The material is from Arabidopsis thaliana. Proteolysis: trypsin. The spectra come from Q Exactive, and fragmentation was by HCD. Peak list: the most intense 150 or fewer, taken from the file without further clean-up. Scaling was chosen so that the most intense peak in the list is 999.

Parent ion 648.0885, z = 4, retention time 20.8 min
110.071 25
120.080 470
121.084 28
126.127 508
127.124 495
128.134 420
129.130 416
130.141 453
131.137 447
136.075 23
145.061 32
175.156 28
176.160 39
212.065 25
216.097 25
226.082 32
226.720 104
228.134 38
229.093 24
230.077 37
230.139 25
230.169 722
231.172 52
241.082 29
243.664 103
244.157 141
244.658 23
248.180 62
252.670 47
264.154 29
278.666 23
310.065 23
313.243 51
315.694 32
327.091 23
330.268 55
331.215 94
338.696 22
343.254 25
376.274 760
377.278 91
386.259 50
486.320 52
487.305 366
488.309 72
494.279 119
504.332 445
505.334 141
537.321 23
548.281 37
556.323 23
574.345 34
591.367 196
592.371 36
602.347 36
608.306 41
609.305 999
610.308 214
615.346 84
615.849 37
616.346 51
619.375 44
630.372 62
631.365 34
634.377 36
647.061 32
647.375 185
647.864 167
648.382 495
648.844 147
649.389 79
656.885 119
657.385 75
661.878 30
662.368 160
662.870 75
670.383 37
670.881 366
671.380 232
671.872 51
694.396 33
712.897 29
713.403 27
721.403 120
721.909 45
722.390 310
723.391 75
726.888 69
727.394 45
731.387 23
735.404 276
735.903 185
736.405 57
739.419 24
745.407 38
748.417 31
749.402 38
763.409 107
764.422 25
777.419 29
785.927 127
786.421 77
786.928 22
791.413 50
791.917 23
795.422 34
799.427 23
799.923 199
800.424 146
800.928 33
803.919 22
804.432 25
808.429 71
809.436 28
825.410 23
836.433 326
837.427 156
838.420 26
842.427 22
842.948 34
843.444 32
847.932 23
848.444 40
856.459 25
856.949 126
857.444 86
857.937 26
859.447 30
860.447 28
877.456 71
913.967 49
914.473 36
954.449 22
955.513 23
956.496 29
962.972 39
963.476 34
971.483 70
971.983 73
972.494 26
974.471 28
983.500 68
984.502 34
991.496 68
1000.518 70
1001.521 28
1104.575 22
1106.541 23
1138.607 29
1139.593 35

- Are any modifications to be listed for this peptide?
  Yes, list a TMT 6/10/11-plex tag on the N-terminus, a TMT 6/10/11-plex tag on K7, deamidation on N12 and a TMT 6/10/11-plex tag on K16.

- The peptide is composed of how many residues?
  16 residues in total.

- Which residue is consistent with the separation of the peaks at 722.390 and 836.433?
  Observed 114.043, residue mass 114.043, matched to asparagine (N).

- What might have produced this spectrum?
  #1 (tmt)-TYDLNFK(tmt)EENNN(deam)GSQK(tmt) [98%]

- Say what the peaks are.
  y1 376.274 | y2 504.332 | y2 2+ 252.670 | y3 591.367 | y5 763.409 | y6 877.456 | y7 991.496 | y10 2+ 803.919 | b1 331.215 | b2 494.279 | b3 609.305 | b4 722.390 | b5 836.433 | b6 983.500 | b7 2+ 670.881 | b8 2+ 735.404 | b9 2+ 799.923 | b10 2+ 856.949 | b11 2+ 913.967 | b12 2+ 971.483 | y2-H2O 486.320 | y2-NH3 487.305 | y2-NH3 2+ 244.157 | y4-H2O 630.372 | y4-NH3 631.365 | y4-H2O 2+ 315.694 | y5-H2O 745.407 | y6-H2O 859.447 | y7-NH3 974.471 | b7-H2O 2+ 661.878 | b7-NH3 2+ 662.368 | b8-NH3 2+ 726.888 | b9-NH3 2+ 791.413 | b10-H2O 2+ 847.932 | b12-NH3 2+ 962.972 | a4 694.396 | a5 808.429 | a6 955.513 | int GS 145.061 | int SQ 216.097 | int LN 228.134 | int NN 229.093 | int NN(deam) 230.077 | int FK(tmt) 505.334 | int K(tmt)EE 616.346 | int NFK(tmt) 619.375 | int FK(tmt)E 634.377 | int NFK(tmt)E 748.417 | imm. F 120.080 | imm. Y 136.075 | intact tag 230.169 | reporter 126.127 | reporter 127.124 | reporter 128.134 | reporter 129.130 | reporter 130.141 | reporter 131.137 | imm. F 13C 121.084 | intact tag 13C 231.172 | y2-NH3 2+ 13C 244.658 | y1 13C 377.278 | y2-NH3 13C 488.309 | y3 13C 592.371 | b3 13C 610.308 | b7-NH3 2+ 13C 662.870 | b7 2+ 13C 671.380 | b7 2+ 13C2 671.872 | b4 13C 723.391 | b8-NH3 2+ 13C 727.394 | b8 2+ 13C 735.903 | b8 2+ 13C2 736.405 | y5 13C 764.422 | b9-NH3 2+ 13C 791.917 | b9 2+ 13C 800.424 | b9 2+ 13C2 800.928 | y10 2+ 13C 804.432 | a5 13C 809.436 | b5 13C 837.427 | b5 13C2 838.420 | b10-H2O 2+ 13C 848.444 | b10 2+ 13C 857.444 | b10 2+ 13C2 857.937 | y6-H2O 13C 860.447 | b11 2+ 13C 914.473 | b12-NH3 2+ 13C 963.476 | b12 2+ 13C 971.983 | b12 2+ 13C2 972.494 | b6 13C 984.502

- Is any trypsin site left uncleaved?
  1 in total, after K7.

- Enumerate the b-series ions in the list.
  b1, b2, b3, b4, b5, b6, b7, b8, b9, b10, b11 and b12.

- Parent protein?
  Bifunctional enolase 2/transcriptional activator (ENO2, P25696), residues 262 to 277; number of other genes with the same peptide: 3.